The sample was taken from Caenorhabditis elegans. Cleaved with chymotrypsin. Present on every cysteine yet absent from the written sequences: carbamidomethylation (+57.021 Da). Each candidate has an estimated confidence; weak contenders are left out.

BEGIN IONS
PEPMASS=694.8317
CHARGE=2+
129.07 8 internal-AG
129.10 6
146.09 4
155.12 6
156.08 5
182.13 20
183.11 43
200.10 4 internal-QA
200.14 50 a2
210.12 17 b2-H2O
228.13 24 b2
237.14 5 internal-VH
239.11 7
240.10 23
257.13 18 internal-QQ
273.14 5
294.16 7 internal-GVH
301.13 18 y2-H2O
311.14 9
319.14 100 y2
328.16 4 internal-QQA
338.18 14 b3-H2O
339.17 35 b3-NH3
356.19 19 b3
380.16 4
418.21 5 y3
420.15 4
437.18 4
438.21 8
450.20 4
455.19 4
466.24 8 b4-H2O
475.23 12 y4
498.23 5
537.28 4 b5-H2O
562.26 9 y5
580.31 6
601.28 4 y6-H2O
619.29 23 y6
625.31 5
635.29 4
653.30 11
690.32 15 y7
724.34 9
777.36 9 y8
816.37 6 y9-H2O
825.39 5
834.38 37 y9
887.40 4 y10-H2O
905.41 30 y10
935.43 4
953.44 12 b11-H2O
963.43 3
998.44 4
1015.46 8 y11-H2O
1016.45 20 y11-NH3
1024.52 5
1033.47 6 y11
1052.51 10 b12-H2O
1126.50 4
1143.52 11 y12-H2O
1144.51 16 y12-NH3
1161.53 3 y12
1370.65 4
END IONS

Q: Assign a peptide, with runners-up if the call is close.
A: QVQQAGSAGSGVHY
Est. probability: 99%